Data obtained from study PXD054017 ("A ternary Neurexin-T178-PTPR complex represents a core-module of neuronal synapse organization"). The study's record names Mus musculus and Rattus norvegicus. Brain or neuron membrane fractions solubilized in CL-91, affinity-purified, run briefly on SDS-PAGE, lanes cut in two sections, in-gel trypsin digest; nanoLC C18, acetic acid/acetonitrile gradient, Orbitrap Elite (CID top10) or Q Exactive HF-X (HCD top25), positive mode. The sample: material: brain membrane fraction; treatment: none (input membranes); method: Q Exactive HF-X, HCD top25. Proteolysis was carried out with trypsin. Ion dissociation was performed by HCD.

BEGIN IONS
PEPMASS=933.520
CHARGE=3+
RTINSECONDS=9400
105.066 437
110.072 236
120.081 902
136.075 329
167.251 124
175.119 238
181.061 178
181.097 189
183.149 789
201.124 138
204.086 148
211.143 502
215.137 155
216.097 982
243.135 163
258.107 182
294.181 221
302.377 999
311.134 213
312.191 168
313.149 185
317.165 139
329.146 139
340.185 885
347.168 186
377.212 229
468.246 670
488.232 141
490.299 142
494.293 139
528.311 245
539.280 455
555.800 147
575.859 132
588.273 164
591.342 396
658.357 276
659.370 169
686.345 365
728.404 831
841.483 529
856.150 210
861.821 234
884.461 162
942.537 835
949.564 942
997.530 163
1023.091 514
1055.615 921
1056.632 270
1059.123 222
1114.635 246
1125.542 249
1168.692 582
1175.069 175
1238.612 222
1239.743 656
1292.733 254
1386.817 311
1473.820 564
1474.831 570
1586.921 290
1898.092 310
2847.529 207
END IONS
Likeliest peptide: SQPLEQAFPTLLSFAILTLHTITTR, firm
Modified residues: none
Monoisotopic mass: 2797.5378 Da
Share of listed intensity explained: 76%
Bond coverage: 17 of 24
Observed mass: 2797.538 Da
Order not shown by the fragments: S1-Q2, L4-A7, P9-L11
Assignments: y(1) (175.119); y(3) (377.212); y(4) (490.299); y(5) (591.342); y(6) (728.404); y(7) (841.483); y(8) (942.537); y(9) (1055.615); y(9)²⁺ (528.311); y(10) (1168.692); y(11) (1239.743); y(12) (1386.817); y(13) (1473.820); y(14) (1586.921); y(17) (1898.092); y(17)²⁺ (949.564); y(18)²⁺ (1023.091); y(23)³⁺ (861.821); b(2) (216.097); b(3) (313.149); y(10)-H2O²⁺ (575.859); internal PL-CO (183.149); internal LS (201.124); internal PL (211.143); internal TL (215.137); internal LE (243.135); internal EQ (258.107); internal PTL-H2O (294.181); internal EQA-H2O (311.134); internal PTL (312.191); internal EQA (329.146); internal PLE (340.185); internal QAF (347.168); internal QPLE (468.246); internal PLEQA (539.280); internal PTLLSF (659.370); internal PLEQAF (686.345); imm(H) (110.072); imm(F) (120.081); y(9) iso1 (1056.632); y(13) iso1 (1474.831)